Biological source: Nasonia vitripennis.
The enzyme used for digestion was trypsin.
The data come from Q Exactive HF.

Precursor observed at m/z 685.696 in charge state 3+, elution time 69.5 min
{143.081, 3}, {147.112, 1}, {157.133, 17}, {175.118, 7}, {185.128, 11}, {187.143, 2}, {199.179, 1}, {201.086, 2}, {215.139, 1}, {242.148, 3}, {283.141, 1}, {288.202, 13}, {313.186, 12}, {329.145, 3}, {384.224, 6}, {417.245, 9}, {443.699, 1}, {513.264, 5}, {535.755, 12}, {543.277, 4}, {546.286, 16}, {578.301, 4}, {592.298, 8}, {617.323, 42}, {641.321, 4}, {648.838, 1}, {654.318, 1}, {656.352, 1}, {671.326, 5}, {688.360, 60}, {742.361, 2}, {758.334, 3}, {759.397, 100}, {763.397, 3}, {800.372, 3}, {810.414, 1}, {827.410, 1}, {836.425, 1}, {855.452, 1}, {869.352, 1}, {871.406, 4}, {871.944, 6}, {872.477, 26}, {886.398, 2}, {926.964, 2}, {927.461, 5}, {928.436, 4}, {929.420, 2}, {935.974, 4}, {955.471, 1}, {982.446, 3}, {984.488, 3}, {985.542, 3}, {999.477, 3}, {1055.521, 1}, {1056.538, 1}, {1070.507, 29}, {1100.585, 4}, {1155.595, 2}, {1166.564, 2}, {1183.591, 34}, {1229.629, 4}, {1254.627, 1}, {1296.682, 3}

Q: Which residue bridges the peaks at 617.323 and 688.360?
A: The step is 71.037; alanine (A) has residue mass 71.037 and matches it.

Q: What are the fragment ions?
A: 175.12: y1+, 288.20: y2+, 417.25: y3+, 546.29: y4+, 617.32: y5+, 688.36: y6+, 759.40: y7+, 872.48: y8+, 1100.59: y10+, 1229.63: y11+, 836.43: y15++, 871.94: y16++, 935.97: y17++, 185.13: b2+, 313.19: b3+, 384.22: b4+, 513.26: b5+, 641.32: b6+, 955.47: b9+, 1070.51: b10+, 535.76: b10++, 1183.59: b11+, 592.30: b11++, 1296.68: b12+, 648.84: b12++, 671.33: y6-NH3+, 855.45: y8-NH3+, 763.40: y14-NH3++, 926.96: y17-H2O++, 927.46: y17-NH3++, 1166.56: b11-NH3+, 157.13: a2+, 1155.60: a11+, 143.08: int AA, 201.09: int AE, 242.15: int LQ, 329.15: int QAE

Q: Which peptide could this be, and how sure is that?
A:
#1 ALQAEQGKEDLIAAAEELR (secure, 99%)

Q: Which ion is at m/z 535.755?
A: m/z 535.755, ion b10++, the first 10 residues (ALQAEQGKED), charge 2+.

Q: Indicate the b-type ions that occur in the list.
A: b2, b3, b4, b5, b6, b9, b10, b11 and b12.

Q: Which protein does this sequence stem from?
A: 33 kDa inner dynein arm light chain, axonemal (A0A7M7QWM7), residues 174 to 192.